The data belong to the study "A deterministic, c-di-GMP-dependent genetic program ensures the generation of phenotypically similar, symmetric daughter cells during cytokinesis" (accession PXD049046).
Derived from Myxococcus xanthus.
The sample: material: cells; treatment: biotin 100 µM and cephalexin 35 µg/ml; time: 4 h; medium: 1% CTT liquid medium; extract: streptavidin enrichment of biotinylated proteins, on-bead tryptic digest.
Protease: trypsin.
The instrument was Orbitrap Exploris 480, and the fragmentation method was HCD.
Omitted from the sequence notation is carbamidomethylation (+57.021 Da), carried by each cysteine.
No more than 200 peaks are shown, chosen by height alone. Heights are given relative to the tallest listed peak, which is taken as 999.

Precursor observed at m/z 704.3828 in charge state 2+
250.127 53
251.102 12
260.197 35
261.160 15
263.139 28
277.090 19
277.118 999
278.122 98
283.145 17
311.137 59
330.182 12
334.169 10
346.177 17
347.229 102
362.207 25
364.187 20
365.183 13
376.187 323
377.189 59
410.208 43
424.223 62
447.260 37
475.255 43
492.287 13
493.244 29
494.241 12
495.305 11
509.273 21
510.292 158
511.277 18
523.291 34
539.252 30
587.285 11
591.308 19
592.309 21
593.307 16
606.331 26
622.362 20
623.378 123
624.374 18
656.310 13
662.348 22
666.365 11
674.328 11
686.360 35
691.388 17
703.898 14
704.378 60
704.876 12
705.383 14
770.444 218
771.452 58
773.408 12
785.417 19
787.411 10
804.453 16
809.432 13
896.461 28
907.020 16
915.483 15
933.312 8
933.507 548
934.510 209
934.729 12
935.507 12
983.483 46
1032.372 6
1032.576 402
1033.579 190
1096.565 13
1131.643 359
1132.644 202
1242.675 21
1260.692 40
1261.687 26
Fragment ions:
251.102  int. YS
260.197  y2
261.160  int. FL
263.139  int. VY
277.118  b2
278.122  b2 isotope
283.145  int. YF-CO
311.137  int. YF
346.177  int. LYS-H2O
347.229  y3
362.207  int. VVY
364.187  int. LYS
376.187  b3
377.189  b3 isotope
410.208  int. VYF
424.223  int. YFL
447.260  a4
475.255  b4
509.273  int. VVYF
510.292  y4
523.291  int. VYFL
587.285  int. YFLY
623.378  y5
704.378  precursor²⁺
704.876  precursor²⁺ isotope
705.383  precursor²⁺ 2nd isotope
770.444  y6
771.452  y6 isotope
933.507  y7
934.510  y7 isotope
935.507  y7 2nd isotope
1032.576  y8
1033.579  y8 isotope
1131.643  y9
1132.644  y9 isotope
1242.675  y10-H2O
1260.692  y10
1261.687  y10 isotope
Call: FEVVYFLYSLK
Confidence: 99%
Modifications: none
Elemental formula: C72H102N12O17
Calculated mass: 1406.7486 Da
Precursor error: +1.7 ppm
Bond coverage: 9 of 10
Organism: Myxococcus xanthus
Measured neutral mass: 1406.751 Da
Order not fixed by the main ion series: L10-K11